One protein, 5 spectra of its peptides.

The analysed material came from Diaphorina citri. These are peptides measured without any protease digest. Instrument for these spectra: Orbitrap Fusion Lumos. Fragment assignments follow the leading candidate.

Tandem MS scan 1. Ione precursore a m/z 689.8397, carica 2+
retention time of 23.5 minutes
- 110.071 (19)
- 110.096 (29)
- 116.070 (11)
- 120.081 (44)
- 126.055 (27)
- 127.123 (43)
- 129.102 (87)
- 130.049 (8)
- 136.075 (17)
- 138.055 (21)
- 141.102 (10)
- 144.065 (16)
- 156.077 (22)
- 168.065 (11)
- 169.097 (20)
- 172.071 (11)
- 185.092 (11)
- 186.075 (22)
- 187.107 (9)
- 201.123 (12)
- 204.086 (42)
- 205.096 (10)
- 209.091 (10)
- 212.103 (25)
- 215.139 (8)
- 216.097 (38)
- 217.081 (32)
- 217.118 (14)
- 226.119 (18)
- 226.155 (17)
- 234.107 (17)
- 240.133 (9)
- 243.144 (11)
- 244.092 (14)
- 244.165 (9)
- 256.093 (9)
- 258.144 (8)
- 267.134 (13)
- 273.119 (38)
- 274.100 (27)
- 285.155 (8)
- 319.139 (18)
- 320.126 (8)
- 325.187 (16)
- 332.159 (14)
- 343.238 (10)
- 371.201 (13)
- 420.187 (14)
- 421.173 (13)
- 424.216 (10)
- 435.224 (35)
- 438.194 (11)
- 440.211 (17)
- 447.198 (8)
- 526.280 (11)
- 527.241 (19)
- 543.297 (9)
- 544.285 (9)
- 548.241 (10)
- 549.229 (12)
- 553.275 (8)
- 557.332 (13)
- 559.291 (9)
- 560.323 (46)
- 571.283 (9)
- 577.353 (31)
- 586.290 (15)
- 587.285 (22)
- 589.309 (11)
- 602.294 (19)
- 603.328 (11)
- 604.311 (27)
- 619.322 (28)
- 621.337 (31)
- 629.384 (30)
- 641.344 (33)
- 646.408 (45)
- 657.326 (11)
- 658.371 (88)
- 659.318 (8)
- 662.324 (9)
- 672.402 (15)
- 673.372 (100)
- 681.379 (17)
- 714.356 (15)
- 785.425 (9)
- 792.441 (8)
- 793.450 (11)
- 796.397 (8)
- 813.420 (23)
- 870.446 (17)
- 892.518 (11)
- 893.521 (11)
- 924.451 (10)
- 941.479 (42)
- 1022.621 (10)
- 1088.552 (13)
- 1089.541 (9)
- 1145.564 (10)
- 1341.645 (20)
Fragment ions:
- Imm-F, 120.081
- y2-H2O, 216.097
- y2-NH3, 217.081
- b2-NH3, 226.119
- y2, 234.107
- b2, 243.144
- y3-H2O, 273.119
- y3-NH3, 274.100
- int. AGVG, 285.155
- int. FGN, 319.139
- b4, 371.201
- y4-H2O, 420.187
- y4-NH3, 421.173
- y4, 438.194
- y6-H2O, 548.241
- y6-NH3, 549.229
- b6, 586.290
- b7, 657.326
- b8, 714.356
- a9, 785.425
- b9-NH3, 796.397
- b9, 813.420
- b10, 870.446
- b11-NH3, 924.451
- b11, 941.479
- b12, 1088.552
- b13, 1145.564
Peptide: NKGASQAGVGAFGNT
ID confidence: 0.99

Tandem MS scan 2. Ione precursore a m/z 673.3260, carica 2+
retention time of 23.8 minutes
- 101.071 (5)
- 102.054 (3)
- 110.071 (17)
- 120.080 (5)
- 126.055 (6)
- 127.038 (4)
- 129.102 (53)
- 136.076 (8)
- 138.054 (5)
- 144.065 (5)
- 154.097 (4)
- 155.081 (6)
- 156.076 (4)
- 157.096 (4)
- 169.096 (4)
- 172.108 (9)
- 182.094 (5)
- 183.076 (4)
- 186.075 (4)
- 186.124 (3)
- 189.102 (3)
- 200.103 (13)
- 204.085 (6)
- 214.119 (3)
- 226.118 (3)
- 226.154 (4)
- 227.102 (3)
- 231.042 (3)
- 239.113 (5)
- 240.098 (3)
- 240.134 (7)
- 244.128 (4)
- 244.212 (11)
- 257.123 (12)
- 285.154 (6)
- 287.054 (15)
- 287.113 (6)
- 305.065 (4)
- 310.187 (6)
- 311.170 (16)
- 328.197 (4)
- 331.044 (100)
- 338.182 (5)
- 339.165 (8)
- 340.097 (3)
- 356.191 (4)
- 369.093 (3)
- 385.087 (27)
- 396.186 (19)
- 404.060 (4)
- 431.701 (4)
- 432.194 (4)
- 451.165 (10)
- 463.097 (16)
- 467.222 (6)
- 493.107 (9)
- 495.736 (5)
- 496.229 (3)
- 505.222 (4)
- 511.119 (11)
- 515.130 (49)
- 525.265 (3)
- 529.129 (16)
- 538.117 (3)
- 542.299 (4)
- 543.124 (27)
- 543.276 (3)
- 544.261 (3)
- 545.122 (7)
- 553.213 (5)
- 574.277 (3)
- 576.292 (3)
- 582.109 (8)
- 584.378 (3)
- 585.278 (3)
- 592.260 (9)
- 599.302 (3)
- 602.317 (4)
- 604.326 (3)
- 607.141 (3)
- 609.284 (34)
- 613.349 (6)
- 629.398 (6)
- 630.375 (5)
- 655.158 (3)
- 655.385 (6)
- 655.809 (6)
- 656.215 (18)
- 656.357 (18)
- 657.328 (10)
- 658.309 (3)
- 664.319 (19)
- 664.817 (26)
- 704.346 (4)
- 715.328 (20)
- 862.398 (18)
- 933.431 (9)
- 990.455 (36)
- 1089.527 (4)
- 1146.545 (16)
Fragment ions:
- a1, 101.071
- Imm-H, 110.071
- Imm-F, 120.080
- a2, 172.108
- b2-H2O, 182.094
- b2-NH3, 183.076
- b2, 200.103
- int. GVG, 214.119
- b3-H2O, 239.113
- b3-NH3, 240.098
- b3, 257.123
- int. AGVG, 285.154
- y2, 287.113
- a4, 328.197
- b4-H2O, 338.182
- b4-NH3, 339.165
- b4, 356.191
- b5-NH3, 396.186
- y7++, 431.701
- y8++, 467.222
- y9++, 495.736
- y4, 544.261
- y5, 658.309
- precursor-H2O++, 664.319
- precursor-NH3++, 664.817
- y6, 715.328
- y7, 862.398
- y8, 933.431
- y9, 990.455
- y10, 1089.527
- y11, 1146.545
Peptide: QAGVGAFGNTRHM
ID confidence: 0.99

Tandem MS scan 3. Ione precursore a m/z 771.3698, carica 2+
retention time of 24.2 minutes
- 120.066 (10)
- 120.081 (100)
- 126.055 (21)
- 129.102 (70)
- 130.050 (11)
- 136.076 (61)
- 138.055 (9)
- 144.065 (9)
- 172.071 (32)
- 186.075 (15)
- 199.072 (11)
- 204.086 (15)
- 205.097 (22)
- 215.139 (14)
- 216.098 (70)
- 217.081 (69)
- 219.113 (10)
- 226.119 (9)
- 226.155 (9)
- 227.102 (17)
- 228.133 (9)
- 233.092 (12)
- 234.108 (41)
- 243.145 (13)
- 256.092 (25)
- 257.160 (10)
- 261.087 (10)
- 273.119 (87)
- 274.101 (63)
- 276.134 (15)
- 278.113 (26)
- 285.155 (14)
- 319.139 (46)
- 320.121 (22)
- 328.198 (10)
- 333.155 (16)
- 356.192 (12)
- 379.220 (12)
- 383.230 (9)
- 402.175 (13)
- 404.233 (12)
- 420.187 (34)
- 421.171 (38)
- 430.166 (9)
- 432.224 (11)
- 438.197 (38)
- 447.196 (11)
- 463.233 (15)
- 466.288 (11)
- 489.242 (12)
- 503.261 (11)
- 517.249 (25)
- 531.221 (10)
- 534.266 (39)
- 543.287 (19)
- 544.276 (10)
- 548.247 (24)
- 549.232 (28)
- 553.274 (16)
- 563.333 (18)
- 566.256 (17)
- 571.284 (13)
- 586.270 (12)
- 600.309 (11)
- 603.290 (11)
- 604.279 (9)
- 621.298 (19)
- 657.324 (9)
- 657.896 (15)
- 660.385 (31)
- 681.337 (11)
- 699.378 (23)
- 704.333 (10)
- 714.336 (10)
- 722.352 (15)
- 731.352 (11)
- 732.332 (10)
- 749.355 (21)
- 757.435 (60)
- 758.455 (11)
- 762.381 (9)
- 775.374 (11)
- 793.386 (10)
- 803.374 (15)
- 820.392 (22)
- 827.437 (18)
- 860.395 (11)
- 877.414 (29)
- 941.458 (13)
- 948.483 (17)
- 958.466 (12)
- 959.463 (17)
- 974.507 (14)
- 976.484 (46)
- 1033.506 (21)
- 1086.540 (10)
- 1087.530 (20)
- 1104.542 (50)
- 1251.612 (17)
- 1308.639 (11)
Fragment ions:
- y1, 120.066
- Imm-F, 120.081
- Imm-Y, 136.076
- int. GN, 172.071
- int. FG, 205.097
- y2-H2O, 216.098
- y2-NH3, 217.081
- int. AF, 219.113
- int. AGV, 228.133
- y2, 234.108
- int. NK, 243.145
- int. KGA, 257.160
- b2-NH3, 261.087
- y3-H2O, 273.119
- y3-NH3, 274.101
- int. GAF, 276.134
- b2, 278.113
- int. AGVG, 285.155
- int. FGN, 319.139
- int. GAFG, 333.155
- int. QAGV, 356.192
- y4-H2O, 420.187
- y4-NH3, 421.171
- y4, 438.197
- b4, 463.233
- b5, 534.266
- y6-H2O, 548.247
- y6-NH3, 549.232
- y6, 566.256
- b6-H2O, 603.290
- b6, 621.298
- y8-H2O, 704.333
- y8, 722.352
- b7-H2O, 731.352
- b7-NH3, 732.332
- b7, 749.355
- y9-H2O, 775.374
- y9, 793.386
- b8-NH3, 803.374
- b8, 820.392
- b9-NH3, 860.395
- b9, 877.414
- a10, 948.483
- b10-H2O, 958.466
- b10-NH3, 959.463
- b10, 976.484
- b11, 1033.506
- b12-H2O, 1086.540
- b12, 1104.542
- b13, 1251.612
- b14, 1308.639
Peptide: YNKGASQAGVGAFGNT
ID confidence: 0.99

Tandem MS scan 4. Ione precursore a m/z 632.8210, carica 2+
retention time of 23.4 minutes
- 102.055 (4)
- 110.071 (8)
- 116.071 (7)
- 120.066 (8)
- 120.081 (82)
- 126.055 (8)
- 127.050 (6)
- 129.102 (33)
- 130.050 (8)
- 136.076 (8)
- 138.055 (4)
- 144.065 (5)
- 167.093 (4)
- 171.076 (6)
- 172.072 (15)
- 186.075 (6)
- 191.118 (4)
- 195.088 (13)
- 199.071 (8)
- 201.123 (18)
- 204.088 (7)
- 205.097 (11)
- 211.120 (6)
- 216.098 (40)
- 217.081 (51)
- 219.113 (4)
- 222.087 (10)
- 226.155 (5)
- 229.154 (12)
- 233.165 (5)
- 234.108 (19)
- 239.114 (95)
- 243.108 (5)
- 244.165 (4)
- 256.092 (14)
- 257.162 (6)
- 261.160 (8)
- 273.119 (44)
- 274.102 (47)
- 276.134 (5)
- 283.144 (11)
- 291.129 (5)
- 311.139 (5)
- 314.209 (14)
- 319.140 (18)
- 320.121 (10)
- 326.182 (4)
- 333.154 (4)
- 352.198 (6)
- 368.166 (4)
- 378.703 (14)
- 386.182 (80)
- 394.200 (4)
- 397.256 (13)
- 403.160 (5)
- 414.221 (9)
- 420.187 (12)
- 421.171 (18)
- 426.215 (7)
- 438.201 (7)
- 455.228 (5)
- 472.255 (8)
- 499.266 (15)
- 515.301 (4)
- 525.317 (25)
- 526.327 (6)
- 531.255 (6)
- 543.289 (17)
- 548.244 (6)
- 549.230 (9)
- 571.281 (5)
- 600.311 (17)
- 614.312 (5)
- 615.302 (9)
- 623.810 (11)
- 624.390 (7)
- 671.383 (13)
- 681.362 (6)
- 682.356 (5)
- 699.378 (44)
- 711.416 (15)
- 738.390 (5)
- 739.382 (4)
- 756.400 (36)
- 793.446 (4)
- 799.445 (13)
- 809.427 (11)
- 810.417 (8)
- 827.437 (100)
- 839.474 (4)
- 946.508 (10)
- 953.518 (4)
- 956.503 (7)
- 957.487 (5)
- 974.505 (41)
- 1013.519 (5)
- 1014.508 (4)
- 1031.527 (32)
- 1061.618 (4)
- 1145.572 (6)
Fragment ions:
- y1-H2O, 102.055
- y1, 120.066
- Imm-F, 120.081
- int. GN, 172.072
- int. AF-CO, 191.118
- int. FG, 205.097
- y2-H2O, 216.098
- y2-NH3, 217.081
- int. AF, 219.113
- y2, 234.108
- b3, 257.162
- y3-H2O, 273.119
- y3-NH3, 274.102
- int. GAF, 276.134
- y3, 291.129
- int. FGN, 319.140
- b4-H2O, 326.182
- int. GAFG, 333.154
- b9++, 378.703
- b10++, 414.221
- y4-H2O, 420.187
- y4-NH3, 421.171
- y4, 438.201
- b5-NH3, 455.228
- b5, 472.255
- b6, 543.289
- y6-H2O, 548.244
- y6-NH3, 549.230
- b7, 600.311
- precursor-H2O++, 623.810
- a8, 671.383
- b8-H2O, 681.362
- b8-NH3, 682.356
- b8, 699.378
- b9-H2O, 738.390
- b9, 756.400
- a10, 799.445
- b10-H2O, 809.427
- b10-NH3, 810.417
- b10, 827.437
- a11, 946.508
- b11-H2O, 956.503
- b11-NH3, 957.487
- b11, 974.505
- b12-H2O, 1013.519
- b12-NH3, 1014.508
- b12, 1031.527
- b13, 1145.572
Peptide: KGASQAGVGAFGNT
ID confidence: 0.99

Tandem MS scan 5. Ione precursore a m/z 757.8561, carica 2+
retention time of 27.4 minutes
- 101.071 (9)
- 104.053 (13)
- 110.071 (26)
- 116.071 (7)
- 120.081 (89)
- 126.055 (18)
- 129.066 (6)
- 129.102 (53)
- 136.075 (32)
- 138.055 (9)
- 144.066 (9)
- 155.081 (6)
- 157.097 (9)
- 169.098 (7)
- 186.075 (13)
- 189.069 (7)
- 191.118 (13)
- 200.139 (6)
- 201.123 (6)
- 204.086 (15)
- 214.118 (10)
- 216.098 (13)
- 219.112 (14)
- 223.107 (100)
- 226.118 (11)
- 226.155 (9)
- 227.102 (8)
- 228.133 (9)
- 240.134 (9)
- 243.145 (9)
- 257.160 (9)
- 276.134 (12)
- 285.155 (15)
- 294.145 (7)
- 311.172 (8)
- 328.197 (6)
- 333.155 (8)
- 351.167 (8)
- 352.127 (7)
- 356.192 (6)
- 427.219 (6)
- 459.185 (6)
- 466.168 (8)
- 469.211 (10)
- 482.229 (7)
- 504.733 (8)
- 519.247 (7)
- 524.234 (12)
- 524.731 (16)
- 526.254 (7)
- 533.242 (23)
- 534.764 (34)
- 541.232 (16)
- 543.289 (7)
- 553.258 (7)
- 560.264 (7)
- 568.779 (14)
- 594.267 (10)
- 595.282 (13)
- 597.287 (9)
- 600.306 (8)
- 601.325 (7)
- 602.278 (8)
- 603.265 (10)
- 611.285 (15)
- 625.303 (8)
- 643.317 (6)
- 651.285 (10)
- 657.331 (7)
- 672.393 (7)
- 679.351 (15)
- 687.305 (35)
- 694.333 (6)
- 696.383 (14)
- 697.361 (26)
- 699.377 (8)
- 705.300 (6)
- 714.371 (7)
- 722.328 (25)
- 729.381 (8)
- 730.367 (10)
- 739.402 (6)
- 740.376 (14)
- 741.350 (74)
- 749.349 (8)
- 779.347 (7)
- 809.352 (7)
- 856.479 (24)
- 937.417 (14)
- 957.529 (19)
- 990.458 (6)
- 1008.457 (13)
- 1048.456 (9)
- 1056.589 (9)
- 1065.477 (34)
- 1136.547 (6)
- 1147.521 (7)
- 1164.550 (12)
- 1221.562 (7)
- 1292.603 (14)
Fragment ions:
- Imm-Q, 101.071
- Imm-M, 104.053
- Imm-F, 120.081
- Imm-Y, 136.075
- b2, 189.069
- int. GVG, 214.118
- int. GAS, 216.098
- y2, 223.107
- int. AGV, 228.133
- int. KGA, 257.160
- y3-H2O, 276.134
- int. AGVG, 285.155
- y3, 294.145
- y4-H2O, 333.155
- y4, 351.167
- b3, 352.127
- int. QAGV, 356.192
- b4, 466.168
- b9++, 469.211
- b10++, 504.733
- b11-H2O++, 524.234
- b11-NH3++, 524.731
- b11++, 533.242
- b5, 594.267
- b13-H2O++, 602.278
- b13++, 611.285
- b6, 651.285
- a7, 694.333
- b7-NH3, 705.300
- b7, 722.328
- precursor-NH3++, 749.349
- b8, 809.352
- b9, 937.417
- b10-H2O, 990.458
- b10, 1008.457
- b11-NH3, 1048.456
- b11, 1065.477
- a12, 1136.547
- b12-NH3, 1147.521
- b12, 1164.550
- b13, 1221.562
- b14, 1292.603
Peptide: MGYNKGASQAGVGAFG
ID confidence: 0.99

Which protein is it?
Calponin (LOC103513027, A0A1S3D7F8).

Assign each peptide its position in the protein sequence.
MGYNKGASQAGVGAFG (149-164), YNKGASQAGVGAFGNT (151-166), NKGASQAGVGAFGNT (152-166), KGASQAGVGAFGNT (153-166), QAGVGAFGNTRHM (157-169).

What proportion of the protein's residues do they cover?
They account for 21 of the protein's 169 residues (12%).